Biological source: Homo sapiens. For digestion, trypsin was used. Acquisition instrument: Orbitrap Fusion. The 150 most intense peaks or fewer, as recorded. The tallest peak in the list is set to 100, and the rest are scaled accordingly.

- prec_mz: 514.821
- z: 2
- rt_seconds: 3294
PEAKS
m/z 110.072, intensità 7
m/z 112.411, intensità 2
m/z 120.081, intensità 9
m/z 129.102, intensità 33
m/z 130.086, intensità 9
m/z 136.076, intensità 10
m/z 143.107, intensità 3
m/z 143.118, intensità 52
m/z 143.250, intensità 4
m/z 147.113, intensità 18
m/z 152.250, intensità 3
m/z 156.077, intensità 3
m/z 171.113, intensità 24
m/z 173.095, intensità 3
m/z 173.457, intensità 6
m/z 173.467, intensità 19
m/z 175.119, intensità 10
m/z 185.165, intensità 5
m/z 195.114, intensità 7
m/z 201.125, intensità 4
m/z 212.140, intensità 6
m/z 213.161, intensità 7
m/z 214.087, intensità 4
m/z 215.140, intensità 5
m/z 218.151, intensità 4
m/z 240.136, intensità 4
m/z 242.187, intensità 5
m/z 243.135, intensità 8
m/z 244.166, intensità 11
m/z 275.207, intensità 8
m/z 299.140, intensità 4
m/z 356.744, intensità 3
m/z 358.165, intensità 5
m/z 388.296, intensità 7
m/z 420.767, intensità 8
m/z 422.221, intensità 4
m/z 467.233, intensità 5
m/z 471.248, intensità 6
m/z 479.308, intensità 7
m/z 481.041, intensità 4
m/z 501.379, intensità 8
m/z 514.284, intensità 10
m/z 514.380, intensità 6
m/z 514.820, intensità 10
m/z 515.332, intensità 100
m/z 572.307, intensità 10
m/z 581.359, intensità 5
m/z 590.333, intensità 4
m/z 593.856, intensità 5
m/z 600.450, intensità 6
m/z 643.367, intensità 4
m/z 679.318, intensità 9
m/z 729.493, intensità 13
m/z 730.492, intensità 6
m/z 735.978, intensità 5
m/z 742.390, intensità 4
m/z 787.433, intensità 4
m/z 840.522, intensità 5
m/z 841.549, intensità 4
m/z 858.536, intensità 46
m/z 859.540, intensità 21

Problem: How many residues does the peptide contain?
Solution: Length: 9 residues.

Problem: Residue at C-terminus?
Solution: Lysine, symbol K.

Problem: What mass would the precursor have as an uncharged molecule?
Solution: The calculation (m/z − 1.00728) × 2 returns 1027.627 Da.

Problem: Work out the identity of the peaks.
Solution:
143.12 → a2
858.54 → y7
129.10 → y1-H2O
171.11 → b2
859.54 → y7 13C
147.11 → y1
729.49 → y6
130.09 → y1-NH3
501.38 → y4
275.21 → y2
420.77 → y7-H2O++
388.30 → y3
479.31 → y8++
213.16 → internal-VI
600.45 → y5
730.49 → y6 13C
471.25 → internal-EEVI
242.19 → internal-LK
840.52 → y7-H2O
358.17 → internal-VEE
185.17 → internal-VI-CO

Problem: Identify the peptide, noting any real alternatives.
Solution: AVEEVILKK - 0.99